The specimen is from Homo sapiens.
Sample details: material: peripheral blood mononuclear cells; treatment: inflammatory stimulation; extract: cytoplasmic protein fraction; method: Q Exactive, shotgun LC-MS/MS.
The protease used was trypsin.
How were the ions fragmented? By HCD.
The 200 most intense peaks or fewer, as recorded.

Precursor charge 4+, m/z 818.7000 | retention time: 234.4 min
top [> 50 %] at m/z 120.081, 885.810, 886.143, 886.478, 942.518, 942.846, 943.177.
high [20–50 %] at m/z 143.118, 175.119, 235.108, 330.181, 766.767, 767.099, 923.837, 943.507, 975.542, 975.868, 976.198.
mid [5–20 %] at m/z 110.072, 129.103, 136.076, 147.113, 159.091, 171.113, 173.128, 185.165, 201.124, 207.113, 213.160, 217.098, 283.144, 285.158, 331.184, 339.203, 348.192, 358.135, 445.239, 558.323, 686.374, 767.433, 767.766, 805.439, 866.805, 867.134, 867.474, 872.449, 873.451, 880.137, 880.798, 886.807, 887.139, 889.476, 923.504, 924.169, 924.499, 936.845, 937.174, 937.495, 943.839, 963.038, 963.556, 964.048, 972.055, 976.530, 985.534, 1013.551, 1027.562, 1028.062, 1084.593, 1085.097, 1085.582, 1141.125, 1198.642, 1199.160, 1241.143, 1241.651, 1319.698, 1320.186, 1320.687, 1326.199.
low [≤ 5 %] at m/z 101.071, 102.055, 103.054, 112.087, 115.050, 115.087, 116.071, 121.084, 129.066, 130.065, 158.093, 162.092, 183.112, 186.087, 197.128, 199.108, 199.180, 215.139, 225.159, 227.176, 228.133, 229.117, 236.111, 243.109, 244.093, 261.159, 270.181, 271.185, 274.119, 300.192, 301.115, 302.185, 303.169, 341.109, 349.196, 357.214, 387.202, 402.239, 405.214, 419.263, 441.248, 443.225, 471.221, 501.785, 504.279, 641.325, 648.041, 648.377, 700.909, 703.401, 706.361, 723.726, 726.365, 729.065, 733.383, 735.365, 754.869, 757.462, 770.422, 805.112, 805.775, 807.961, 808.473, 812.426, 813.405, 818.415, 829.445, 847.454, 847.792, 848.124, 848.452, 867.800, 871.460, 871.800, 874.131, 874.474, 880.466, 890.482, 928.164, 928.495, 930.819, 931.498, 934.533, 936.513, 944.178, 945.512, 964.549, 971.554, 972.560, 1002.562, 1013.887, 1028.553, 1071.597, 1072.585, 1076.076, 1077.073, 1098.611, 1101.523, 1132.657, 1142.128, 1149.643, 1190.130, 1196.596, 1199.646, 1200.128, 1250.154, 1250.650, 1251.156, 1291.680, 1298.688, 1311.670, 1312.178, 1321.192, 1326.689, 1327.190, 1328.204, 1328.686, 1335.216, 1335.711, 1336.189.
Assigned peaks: 101.07 Imm-Q, 102.06 Imm-E, 112.09 Imm-R-NH3, 115.05 internal GG, 120.08 Imm-F, 121.08 Imm-F isotope, 143.12 internal GI-CO, 158.09 y1-NH3+, 159.09 Imm-W, 171.11 internal GI, 173.13 internal SL-CO, 175.12 y1+, 183.11 internal SL-H2O, 185.17 internal LV-CO, 186.09 internal GQ, 197.13 internal TL-H2O, 199.18 internal LI-CO, 201.12 internal SL, 207.11 a2+, 213.16 internal LV, 215.14 internal TL, 217.10 b2-H2O+, 227.18 internal LI, 228.13 internal LN, 229.12 internal DL, 235.11 b2+, 236.11 b2+ isotope, 243.11 internal GGQ, 244.09 internal QD, 270.18 internal LVG, 285.16 internal GIGG, 300.19 internal SLV, 301.12 internal GQD, 330.18 b3-H2O+, 331.18 b3-H2O+ isotope, 348.19 b3+, 349.20 b3+ isotope, 357.21 internal SLVG, 358.14 internal GGQD, 445.24 y6++, 471.22 internal QDLN, 501.79 y7++, 504.28 b5+, 558.32 y8++, 648.04 y16+++, 648.38 y16+++ isotope, 686.37 y5-NH3+, 700.91 y11++, 703.40 y5+, 729.07 y18+++, 757.46 y12++, 766.77 y19+++, 767.10 y19+++ isotope, 767.43 y19+++ 2nd isotope, 767.77 y19+++ 3rd isotope, 805.11 y20+++, 866.81 y22+++, 867.13 y22+++ isotope, 867.47 y22+++ 2nd isotope, 872.45 y6-NH3+, 873.45 y6-NH3+ isotope, 885.81 y23+++, 886.14 y23+++ isotope, 886.48 y23+++ 2nd isotope, 886.81 y23+++ 3rd isotope, 889.48 y6+, 890.48 y6+ isotope, 923.50 y24+++, 923.84 y24+++ isotope, 924.17 y24+++ 2nd isotope, 924.50 y24+++ 3rd isotope, 934.53 y15-NH3++, 942.52 y25+++, 942.85 y25+++ isotope, 943.18 y25+++ 2nd isotope, 943.51 y25+++ 3rd isotope, 963.04 y16-NH3++, 971.55 y16++, 975.54 y26+++, 975.87 y26+++ isotope, 976.20 y26+++ 2nd isotope, 976.53 y26+++ 3rd isotope, 985.53 y7-NH3+, 1002.56 y7+, 1027.56 y17-NH3++, 1028.06 y17-NH3++ isotope, 1084.59 y18-NH3++, 1085.10 y18-NH3++ isotope, 1098.61 y8-NH3+, 1141.13 y19-NH3++, 1149.64 y19++, 1198.64 y20-NH3++, 1319.70 y23-NH3++
Leading candidate: FSLVGIGGQDLNEGNRTLTLALIWQLMRR [0.99]
Mods: none; Theoretical neutral mass: 3270.7659 Da; Explained intensity: 77%; Cleavages seen: 17 of 28; Protein match: Plastin-2 (LCP1, P13796); Position in protein: 473-501; Protein's organism: Homo sapiens; Stretches of unproven order: F1-S2, G8-Q9, N12-E13, G14-T17, T19-A21, Q25-R28